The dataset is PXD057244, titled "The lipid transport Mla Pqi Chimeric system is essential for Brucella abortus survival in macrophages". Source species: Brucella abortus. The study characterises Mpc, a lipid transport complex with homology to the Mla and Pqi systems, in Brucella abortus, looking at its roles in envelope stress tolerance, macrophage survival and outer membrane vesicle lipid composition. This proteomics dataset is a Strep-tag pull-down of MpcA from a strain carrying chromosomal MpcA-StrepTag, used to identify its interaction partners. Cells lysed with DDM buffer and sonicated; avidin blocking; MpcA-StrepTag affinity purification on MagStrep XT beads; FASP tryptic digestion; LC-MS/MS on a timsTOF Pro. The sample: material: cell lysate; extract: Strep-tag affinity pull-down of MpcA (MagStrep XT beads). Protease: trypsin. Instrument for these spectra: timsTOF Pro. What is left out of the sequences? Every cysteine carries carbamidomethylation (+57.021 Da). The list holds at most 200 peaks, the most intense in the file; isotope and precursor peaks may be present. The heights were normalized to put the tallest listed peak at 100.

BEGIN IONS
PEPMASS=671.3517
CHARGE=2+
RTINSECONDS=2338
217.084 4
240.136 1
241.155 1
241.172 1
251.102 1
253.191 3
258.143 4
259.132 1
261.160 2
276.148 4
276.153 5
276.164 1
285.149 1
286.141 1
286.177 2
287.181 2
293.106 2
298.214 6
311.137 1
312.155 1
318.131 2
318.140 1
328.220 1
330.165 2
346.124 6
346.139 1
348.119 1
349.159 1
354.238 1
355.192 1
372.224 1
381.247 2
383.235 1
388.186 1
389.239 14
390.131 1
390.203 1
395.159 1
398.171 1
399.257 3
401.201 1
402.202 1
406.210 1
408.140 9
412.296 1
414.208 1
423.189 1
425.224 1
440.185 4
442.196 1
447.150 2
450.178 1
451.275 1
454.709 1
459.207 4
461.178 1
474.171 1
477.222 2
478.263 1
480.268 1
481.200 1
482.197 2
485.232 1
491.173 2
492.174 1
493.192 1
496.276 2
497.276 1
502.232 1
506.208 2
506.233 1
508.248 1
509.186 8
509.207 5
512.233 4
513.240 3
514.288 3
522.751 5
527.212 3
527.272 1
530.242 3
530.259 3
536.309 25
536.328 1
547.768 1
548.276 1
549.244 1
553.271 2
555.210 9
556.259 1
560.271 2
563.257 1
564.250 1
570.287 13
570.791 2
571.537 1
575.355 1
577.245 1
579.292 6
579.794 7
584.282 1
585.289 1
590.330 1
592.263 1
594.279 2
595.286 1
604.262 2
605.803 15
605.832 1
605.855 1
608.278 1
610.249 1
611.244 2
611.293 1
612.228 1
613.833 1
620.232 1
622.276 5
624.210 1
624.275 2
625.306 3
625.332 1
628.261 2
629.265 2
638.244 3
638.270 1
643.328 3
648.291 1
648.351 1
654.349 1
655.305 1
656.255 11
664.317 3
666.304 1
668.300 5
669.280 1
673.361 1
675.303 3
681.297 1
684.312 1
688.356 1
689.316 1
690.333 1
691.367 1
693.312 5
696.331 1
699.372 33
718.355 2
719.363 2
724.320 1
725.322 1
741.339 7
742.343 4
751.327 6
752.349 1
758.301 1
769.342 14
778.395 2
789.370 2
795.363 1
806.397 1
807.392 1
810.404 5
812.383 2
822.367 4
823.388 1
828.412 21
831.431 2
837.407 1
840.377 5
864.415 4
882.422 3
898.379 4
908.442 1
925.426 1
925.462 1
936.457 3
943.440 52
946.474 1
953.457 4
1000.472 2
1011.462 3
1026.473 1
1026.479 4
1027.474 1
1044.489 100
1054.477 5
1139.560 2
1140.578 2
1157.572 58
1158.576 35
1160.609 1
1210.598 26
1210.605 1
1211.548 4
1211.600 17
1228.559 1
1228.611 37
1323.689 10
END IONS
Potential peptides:
#1 IALTDEYFIEK 99%
Mods: none
Molecular formula: C63H96N12O20
Theoretical neutral mass: 1340.6864 Da
Share of listed intensity explained: 68%
Bonds covered: 9 of 10
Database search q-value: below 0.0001
Source protein: Citrate synthase (gltA, Q57CZ1)
Fragment matches:
int(TD) 217.084
y2-H2O 258.143
y2-NH3 259.132
int(FI) 261.160
y2 276.153
int(ALT) 286.177
b3 298.214
int(YF) 311.137
int(LTD-H2O) 312.155
int(LTD) 330.165
int(TDE) 346.124
b4-H2O 381.247
y3 389.239
int(DEY-H2O) 390.131
int(FIE) 390.203
b4 399.257
int(ALTD) 401.201
int(DEY) 408.140
int(EYF) 440.185
int(LTDE) 459.207
b5-H2O 496.276
b5-H2O M+1 497.276
int(TDEY) 509.186
b5 514.288
y8++ 522.751
y4 536.309
int(DEYF) 555.210
y9-H2O++ 570.287
y9-H2O++ M+1 570.791
y9++ 579.292
y9++ M+1 579.794
y10-H2O++ 605.803
b6 643.328
y5 699.372
a7 778.395
b7 806.397
y6-H2O 810.404
y6 828.412
y7-H2O 925.426
a8 925.462
y7 943.440
b8 953.457
y8-H2O 1026.479
y8-H2O M+1 1027.474
y8 1044.489
y9-H2O 1139.560
y9 1157.572
y9 M+1 1158.576
y10-H2O 1210.598
y10-H2O M+1 1211.600
y10 1228.611